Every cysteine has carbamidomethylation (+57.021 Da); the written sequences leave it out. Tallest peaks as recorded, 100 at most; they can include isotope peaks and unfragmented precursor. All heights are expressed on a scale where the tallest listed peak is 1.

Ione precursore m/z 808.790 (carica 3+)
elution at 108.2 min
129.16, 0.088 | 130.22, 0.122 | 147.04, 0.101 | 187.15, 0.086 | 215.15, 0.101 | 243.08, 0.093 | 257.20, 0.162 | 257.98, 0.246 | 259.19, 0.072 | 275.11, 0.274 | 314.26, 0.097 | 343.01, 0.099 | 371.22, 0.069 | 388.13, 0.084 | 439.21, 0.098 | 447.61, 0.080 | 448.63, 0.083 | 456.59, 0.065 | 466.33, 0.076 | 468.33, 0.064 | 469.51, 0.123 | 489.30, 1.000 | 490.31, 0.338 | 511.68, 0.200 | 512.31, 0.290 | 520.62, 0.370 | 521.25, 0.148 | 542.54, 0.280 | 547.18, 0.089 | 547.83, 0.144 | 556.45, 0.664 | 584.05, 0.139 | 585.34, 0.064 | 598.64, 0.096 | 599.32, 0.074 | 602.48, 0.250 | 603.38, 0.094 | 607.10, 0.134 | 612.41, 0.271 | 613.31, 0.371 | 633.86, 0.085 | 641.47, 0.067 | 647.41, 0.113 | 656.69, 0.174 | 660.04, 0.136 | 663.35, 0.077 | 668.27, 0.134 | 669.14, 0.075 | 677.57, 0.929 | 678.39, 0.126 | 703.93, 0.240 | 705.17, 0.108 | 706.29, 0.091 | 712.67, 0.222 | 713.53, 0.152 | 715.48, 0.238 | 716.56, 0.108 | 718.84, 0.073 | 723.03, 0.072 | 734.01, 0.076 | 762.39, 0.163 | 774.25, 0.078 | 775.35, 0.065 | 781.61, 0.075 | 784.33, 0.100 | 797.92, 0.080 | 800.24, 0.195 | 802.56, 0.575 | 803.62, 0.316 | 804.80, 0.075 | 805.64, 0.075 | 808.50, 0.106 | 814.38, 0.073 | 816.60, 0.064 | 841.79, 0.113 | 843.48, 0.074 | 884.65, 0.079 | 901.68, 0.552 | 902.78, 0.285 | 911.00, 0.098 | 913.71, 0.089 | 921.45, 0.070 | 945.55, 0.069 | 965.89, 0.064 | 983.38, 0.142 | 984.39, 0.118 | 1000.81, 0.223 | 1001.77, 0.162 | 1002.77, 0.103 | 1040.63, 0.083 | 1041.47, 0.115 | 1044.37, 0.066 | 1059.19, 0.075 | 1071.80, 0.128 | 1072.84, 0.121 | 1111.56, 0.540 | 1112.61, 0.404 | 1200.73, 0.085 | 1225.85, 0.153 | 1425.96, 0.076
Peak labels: 129.16 (y1-H2O) | 147.04 (y1) | 257.20 (y2-H2O) | 275.11 (y2) | 314.26 (b6++ or b3-H2O) | 388.13 (y3) | 489.30 (y4) | 490.31 (y4 isotope) | 520.62 (b11++) | 556.45 (b12++) | 585.34 (y5-NH3) | 599.32 (a6) | 602.48 (y5) | 603.38 (y5 isotope) | 613.31 (b13++) | 677.57 (b14++) | 703.93 (b15-H2O++) | 715.48 (y6) | 716.56 (y6 isotope) | 762.39 (b16++) | 802.56 (y7) | 803.62 (y7 isotope) | 843.48 (y17++) | 901.68 (y8) | 902.78 (y8 isotope) | 983.38 (b10) | 1000.81 (y9) | 1001.77 (y9 isotope) | 1040.63 (b11) | 1071.80 (y10) | 1111.56 (b12) | 1112.61 (b12 isotope) | 1200.73 (y11)
Peptide matches:
#1 SMIGHTLTAAGAIEAVVSLLTIQK - very high, 98%
Monoisotopic mass: 2423.3458 Da
Share of listed intensity explained: 55%
Bonds covered: 15 of 23
Measured neutral mass: 2423.348 Da

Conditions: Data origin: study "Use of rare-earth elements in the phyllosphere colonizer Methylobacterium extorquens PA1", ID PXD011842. The sample comes from Methylorubrum extorquens PA1. Experimental condition: strain: PA1; material: bacterial cells. The enzyme used for digestion was trypsin. Instrument: Orbitrap Fusion (fragmentation by HCD). The fragment scans are low resolution (about ±0.5 m/z).